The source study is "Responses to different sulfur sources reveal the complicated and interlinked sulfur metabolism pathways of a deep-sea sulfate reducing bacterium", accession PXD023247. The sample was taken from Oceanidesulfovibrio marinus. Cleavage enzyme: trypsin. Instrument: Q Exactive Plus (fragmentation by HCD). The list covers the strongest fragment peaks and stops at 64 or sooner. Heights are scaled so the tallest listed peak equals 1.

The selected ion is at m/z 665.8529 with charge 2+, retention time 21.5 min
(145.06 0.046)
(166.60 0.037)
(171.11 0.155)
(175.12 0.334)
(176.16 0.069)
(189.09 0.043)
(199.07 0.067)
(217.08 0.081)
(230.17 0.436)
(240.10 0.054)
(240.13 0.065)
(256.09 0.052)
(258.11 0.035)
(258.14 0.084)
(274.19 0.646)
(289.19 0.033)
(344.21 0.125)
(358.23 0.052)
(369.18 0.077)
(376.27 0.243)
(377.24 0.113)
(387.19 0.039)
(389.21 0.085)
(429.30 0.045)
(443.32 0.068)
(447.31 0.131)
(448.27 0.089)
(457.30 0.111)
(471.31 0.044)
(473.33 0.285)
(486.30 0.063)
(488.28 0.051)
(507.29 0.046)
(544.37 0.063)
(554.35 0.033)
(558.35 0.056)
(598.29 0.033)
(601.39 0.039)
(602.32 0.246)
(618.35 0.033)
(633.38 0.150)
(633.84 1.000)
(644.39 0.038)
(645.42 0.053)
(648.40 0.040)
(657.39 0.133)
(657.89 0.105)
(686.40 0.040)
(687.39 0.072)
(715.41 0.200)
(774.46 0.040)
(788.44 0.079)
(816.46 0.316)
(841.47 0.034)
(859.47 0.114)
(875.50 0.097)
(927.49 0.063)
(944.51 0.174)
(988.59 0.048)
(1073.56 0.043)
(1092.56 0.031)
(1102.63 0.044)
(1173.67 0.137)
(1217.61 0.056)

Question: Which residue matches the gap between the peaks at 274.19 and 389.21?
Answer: For a gap of 115.02, the match is aspartate (D), with residue mass 115.03.

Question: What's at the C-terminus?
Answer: That is arginine (R).

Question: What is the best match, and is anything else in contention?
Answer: {"LGSEQTINVDVR": 0.99}

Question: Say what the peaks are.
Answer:
  171.11 b2
  175.12 y1
  240.13 b3-H2O
  258.14 b3
  274.19 y2
  369.18 b4-H2O
  387.19 b4
  389.21 y3
  488.28 y4
  598.29 b6-H2O
  602.32 y5
  715.41 y6
  816.46 y7
  927.49 y8-NH3
  944.51 y8
  1073.56 y9
  1217.61 y11

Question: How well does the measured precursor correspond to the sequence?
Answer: The error is +1.8 ppm relative to the theoretical m/z of 665.8517.

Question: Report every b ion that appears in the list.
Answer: b2, b3 and b4.

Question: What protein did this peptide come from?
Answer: GAF domain-containing protein (DQK91_13385, A0A6P1ZES4), residues 332 to 343.

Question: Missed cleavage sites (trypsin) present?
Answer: Missed cleavages: none.